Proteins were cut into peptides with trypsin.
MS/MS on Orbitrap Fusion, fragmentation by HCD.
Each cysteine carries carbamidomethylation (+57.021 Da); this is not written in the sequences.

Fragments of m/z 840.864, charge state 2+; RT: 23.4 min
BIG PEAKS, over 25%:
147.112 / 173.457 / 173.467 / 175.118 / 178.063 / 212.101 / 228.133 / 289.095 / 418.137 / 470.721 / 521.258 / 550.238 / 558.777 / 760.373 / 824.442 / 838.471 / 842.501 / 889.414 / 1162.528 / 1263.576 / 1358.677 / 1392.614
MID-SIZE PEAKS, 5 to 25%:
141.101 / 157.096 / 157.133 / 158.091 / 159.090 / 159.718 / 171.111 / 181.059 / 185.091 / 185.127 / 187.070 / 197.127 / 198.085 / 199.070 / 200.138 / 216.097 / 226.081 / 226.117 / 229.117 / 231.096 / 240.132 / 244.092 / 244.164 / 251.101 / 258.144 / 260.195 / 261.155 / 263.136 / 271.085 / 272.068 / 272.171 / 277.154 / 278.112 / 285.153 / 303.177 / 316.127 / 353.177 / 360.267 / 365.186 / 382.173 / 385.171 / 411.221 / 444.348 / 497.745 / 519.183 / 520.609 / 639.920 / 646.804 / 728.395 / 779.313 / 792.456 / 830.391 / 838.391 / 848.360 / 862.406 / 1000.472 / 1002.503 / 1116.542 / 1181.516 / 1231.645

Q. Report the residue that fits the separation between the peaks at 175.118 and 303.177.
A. The residue mass of glutamine (Q) is 128.059, which matches the gap of 128.059.

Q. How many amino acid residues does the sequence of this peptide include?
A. 13 amino acid residues.

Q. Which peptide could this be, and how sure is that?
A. CQETCIEPISCQR
Conf.: 99%

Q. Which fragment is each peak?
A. 158.091 y1-NH3, 175.118 y1, 271.085 b2-H2O, 272.068 b2-NH3, 289.095 b2, 303.177 y2, 418.137 b3, 519.183 b4, 550.238 y4, 760.373 y6, 889.414 y7, 1002.503 y8, 1162.528 y9, 1263.576 y10, 1392.614 y11

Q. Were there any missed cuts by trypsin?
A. The peptide contains none.